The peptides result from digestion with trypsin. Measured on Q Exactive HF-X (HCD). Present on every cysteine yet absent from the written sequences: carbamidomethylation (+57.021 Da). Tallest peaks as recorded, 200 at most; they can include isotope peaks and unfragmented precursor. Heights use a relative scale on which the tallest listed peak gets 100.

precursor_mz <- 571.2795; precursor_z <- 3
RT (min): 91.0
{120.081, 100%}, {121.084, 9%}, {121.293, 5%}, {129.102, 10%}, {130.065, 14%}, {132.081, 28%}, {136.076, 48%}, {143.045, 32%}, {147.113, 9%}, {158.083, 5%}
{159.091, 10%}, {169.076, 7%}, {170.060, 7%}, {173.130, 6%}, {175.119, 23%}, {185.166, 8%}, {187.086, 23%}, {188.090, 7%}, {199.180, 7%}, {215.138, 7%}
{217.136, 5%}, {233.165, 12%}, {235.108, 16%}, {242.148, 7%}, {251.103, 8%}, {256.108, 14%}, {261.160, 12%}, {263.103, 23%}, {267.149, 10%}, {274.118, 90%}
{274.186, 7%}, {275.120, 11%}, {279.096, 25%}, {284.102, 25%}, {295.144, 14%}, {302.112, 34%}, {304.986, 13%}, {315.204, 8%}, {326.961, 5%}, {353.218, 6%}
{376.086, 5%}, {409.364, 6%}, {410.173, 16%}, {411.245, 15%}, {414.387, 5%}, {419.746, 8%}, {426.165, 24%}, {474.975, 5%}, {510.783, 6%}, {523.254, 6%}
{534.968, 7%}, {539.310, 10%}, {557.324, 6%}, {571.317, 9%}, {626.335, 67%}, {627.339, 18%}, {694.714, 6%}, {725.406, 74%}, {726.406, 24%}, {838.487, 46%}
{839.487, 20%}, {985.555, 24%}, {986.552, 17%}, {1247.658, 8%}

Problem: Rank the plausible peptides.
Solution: DWYDFFLVSQHVR (99%)

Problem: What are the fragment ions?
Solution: 120.081 Imm-F, 121.084 Imm-F isotope, 136.076 Imm-Y, 159.091 Imm-W, 175.119 y1, 233.165 internal FL-CO, 235.108 internal DF-CO, 251.103 internal YD-CO, 261.160 internal FL, 263.103 internal DF, 267.149 internal FF-CO, 274.118 a2, 274.186 y2, 275.120 a2 isotope, 279.096 internal YD, 284.102 b2-H2O, 295.144 internal FF, 302.112 b2, 410.173 internal DFF, 411.245 y3, 419.746 y7 2+, 426.165 internal YDF, 523.254 internal DFFL, 539.310 y4, 626.335 y5, 627.339 y5 isotope, 725.406 y6, 726.406 y6 isotope, 838.487 y7, 839.487 y7 isotope, 985.555 y8, 986.552 y8 isotope, 1247.658 y10

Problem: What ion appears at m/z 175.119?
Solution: The annotation at m/z 175.119 is y1, which stands for the last residue (R), charge 1+.

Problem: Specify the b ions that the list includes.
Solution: b2.

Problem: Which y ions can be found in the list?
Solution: y1, y2, y3, y4, y5, y6, y7, y8 and y10.

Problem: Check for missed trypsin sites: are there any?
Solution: Zero missed sites.